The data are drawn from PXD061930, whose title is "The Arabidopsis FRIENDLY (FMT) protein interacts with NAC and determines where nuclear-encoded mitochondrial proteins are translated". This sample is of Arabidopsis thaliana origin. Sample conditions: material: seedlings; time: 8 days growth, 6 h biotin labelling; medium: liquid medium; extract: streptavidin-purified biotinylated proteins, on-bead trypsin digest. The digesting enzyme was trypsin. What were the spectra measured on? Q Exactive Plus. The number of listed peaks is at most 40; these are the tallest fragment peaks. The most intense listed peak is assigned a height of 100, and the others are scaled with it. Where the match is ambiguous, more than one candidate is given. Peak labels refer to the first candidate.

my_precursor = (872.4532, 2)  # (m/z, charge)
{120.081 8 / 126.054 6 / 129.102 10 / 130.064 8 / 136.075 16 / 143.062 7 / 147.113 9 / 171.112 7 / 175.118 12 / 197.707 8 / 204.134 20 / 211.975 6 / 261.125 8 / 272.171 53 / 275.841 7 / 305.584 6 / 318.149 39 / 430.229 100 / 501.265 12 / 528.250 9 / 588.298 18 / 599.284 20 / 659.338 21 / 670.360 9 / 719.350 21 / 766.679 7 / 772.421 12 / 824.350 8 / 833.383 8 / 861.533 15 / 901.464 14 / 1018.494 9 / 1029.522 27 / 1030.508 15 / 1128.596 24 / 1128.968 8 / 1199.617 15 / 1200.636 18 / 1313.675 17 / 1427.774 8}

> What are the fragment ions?
y1 +K 147.113, y2 +G 204.134, y4 +PE 430.229, y5 +A 501.265, y6 +S 588.298, y7 +A 659.338, y8 +L 772.421, y9 +E 901.464, y10 +Q 1029.522, y11 +V 1128.596, y12 +A 1199.617, y13 +N 1313.675, b2 +IG 171.112, b3 +M(+15.99) 318.149, y1-18 129.102, b5-17 528.250, b6-17 599.284, internal-M(+15.99)L 261.125

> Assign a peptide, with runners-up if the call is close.
1) IGM(+15.99)LNAVQELASAPEGK [0.99]